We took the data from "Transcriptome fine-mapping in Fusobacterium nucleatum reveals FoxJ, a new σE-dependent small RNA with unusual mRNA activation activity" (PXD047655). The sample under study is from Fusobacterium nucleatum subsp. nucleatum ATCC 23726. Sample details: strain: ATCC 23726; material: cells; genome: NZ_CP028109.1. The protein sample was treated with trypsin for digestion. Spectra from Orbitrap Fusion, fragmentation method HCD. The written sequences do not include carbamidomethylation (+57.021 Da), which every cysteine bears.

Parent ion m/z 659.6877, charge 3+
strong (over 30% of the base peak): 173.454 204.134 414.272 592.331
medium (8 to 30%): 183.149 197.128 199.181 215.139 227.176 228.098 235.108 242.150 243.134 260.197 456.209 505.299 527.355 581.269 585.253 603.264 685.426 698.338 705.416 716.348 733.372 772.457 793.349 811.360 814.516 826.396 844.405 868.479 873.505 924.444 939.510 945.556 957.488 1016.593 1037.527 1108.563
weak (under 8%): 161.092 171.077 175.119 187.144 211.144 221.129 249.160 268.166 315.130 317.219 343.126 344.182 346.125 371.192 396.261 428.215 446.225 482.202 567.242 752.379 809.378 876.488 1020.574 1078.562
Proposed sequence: SN[+0.9840]GTLELQLFTSGTLPIGK
Estimated confidence: high
PTMs: deamidation on N2
Precursor error: -2.7 ppm
Backbone bonds with an ion: 11 of 18
Species: Fusobacterium nucleatum
Stretches of unproven order: S1-E6, G13-T14, G18-K19
Peak labels: y2 (204.134); PIG internal (268.166); y3 (317.219); b4-H2O (343.126); TLE internal (344.182); ELQ internal (371.192); y4-H2O (396.261); y4 (414.272); b5-H2O (456.209); y5 (527.355); b6-H2O (585.253); b6 (603.264); y7 (685.426); b7-H2O (698.338); b7 (716.348); y8 (772.457); b8-H2O (826.396); b8 (844.405); y9 (873.505); b9 (957.488); y10 (1020.574)